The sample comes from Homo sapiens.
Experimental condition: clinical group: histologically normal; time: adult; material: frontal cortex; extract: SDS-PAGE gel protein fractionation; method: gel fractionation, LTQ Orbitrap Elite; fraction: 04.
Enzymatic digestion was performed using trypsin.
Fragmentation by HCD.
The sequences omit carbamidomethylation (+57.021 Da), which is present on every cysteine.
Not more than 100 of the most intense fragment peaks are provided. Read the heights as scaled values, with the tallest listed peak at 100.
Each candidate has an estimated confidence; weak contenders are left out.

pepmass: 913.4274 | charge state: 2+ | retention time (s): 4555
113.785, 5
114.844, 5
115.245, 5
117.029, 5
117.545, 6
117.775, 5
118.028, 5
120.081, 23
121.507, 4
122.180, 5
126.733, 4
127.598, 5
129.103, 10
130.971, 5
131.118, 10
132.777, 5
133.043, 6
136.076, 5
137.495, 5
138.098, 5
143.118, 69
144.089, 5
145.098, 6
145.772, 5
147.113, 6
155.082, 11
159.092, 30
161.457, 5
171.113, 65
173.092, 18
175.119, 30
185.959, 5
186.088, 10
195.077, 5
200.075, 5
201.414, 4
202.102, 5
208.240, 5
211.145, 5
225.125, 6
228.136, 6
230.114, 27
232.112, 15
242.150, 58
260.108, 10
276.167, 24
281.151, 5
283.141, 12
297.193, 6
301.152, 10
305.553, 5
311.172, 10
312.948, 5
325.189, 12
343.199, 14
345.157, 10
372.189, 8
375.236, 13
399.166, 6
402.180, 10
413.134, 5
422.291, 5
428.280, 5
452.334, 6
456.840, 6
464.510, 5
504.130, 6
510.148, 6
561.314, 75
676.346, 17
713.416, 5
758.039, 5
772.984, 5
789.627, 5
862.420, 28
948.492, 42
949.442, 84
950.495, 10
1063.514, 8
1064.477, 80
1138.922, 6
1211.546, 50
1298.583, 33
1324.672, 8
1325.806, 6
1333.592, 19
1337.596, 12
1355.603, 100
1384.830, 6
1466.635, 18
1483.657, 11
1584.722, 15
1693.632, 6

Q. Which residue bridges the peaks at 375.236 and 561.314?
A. A residue mass of 186.079, that of tryptophan (W), matches the observed gap of 186.078.

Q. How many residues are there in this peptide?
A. 16 residues.

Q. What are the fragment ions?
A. {"imm F": 120.081, "a2": 143.118, "int(AT-CO)": 145.098, "int(AT-H2O)": 155.082, "imm W": 159.092, "b2": 171.113, "int(AT)": 173.092, "y1": 175.119, "int(QG)": 186.088, "int(TQ)": 230.114, "b3": 242.150, "y2": 276.167, "int(ATQ-H2O)": 283.141, "int(ATQ)": 301.152, "b4-H2O": 325.189, "b4": 343.199, "y3": 375.236, "y4": 561.314, "y5": 676.346, "y6": 862.420, "y7": 949.442, "y8": 1064.477, "y9": 1211.546, "y10": 1298.583, "y11-H2O": 1337.596, "y11": 1355.603, "y12-NH3": 1466.635, "y12": 1483.657, "y13": 1584.722}

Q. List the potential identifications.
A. AVATQGSFN[Deamidated]SWDWVTR - confident, 99%

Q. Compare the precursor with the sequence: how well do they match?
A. A theoretical m/z of 913.4288 puts the error at -1.6 ppm.

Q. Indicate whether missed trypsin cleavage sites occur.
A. No missed sites.

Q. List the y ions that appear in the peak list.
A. y1, y2, y3, y4, y5, y6, y7, y8, y9, y10, y11, y12 and y13.